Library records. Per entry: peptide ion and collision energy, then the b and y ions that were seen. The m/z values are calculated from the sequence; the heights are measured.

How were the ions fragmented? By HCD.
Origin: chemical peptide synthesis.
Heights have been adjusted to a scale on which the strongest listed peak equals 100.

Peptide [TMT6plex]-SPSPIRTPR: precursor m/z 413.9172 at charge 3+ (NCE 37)
```
175.119 : 70 = y1
265.164 : 3 = y4^2
272.172 : 20 = y2
317.202 : 33 = b1
370.232 : 6 = y6^2
373.219 : 8 = y3
413.748 : 3 = y7^2
414.255 : 100 = b2
434.266 : 6 = b6^2
462.275 : 16 = y8^2
484.790 : 3 = b7^2
501.287 : 50 = b3
711.424 : 3 = b5
739.457 : 3 = y6
```

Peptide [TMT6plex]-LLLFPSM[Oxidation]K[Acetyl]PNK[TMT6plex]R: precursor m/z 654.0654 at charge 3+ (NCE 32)
```
175.119 : 23 = y1
266.692 : 8 = y2^2
343.254 : 100 = b1
372.240 : 31 = y4^2
456.338 : 66 = b2
530.810 : 5 = y6^2
569.422 : 93 = b3
622.853 : 95 = y8^2
696.387 : 62 = y9^2
716.491 : 100 = b4
743.473 : 27 = y4
752.929 : 47 = y10^2
809.471 : 63 = y11^2
893.539 : 12 = b11^2
900.576 : 8 = b6
1047.611 : 6 = b7
1217.717 : 6 = b8
```

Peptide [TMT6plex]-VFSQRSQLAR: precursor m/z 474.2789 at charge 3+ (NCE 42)
```
175.119 : 100 = y1
246.156 : 15 = y2
329.239 : 51 = b1
359.240 : 15 = y3
365.720 : 2 = y6^2
424.253 : 11 = b5^2
429.749 : 2 = y7^2
467.769 : 11 = b6^2
473.265 : 5 = y8^2
476.307 : 37 = b2
487.299 : 13 = y4
531.798 : 29 = b7^2
546.799 : 11 = y9^2
563.339 : 22 = b3
574.331 : 61 = y5
588.340 : 5 = b8^2
623.859 : 6 = b9^2
691.398 : 6 = b4
1062.589 : 3 = b7
```